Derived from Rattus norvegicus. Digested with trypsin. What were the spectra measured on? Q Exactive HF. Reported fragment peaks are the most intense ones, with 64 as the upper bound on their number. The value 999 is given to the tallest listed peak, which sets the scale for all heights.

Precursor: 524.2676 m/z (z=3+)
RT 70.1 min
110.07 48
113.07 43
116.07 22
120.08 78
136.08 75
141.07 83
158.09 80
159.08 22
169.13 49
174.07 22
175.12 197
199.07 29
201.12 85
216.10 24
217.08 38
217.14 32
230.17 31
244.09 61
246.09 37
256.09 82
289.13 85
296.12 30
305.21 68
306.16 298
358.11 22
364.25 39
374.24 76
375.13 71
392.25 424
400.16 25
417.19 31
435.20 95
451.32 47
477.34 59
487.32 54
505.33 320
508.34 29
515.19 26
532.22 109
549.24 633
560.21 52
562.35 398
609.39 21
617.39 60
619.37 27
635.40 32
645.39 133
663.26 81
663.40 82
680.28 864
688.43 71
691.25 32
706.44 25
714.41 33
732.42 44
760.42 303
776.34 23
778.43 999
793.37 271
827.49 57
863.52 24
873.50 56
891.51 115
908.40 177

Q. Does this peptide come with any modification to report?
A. Yes: a TMTpro tag on the N-terminus.

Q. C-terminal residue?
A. Arginine (R).

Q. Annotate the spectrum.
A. y1 +R 175.12; y2 +M 306.16; y3 +E 435.20; y4 +N 549.24; y5 +M 680.28; y6 +L 793.37; y7 +D 908.40; b1 +(tmtpro)-S 392.25; b2 +L 505.33; b3 +G 562.35; b4 +T 663.40; b5 +D 778.43; b6 +L 891.51; y1-NH3 158.09; y2-NH3 289.13; y3-H2O 417.19; y4-NH3 532.22; y5-NH3 663.26; y6-NH3 776.34; b2-H2O 487.32; b4-H2O 645.39; b5-H2O 760.42; b6-H2O 873.50; a1 364.25; a2 477.34; a4 635.40; a6 863.52; internal-GT-H2O 141.07; internal-GT 159.08; internal-TD-H2O 199.07; internal-NE-CO 216.10; internal-TD 217.08; internal-NE 244.09; internal-MN 246.09; internal-MNE 375.13; cleaved tag 305.21

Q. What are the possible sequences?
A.
#1 (tmtpro)-SLGTDLMNEMR: 99%

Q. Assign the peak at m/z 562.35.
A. For m/z 562.35, the assignment is b3: the first 3 residues (SLG), charge 1+.

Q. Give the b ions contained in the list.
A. b1, b2, b3, b4, b5 and b6.

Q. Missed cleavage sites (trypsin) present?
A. Zero missed sites.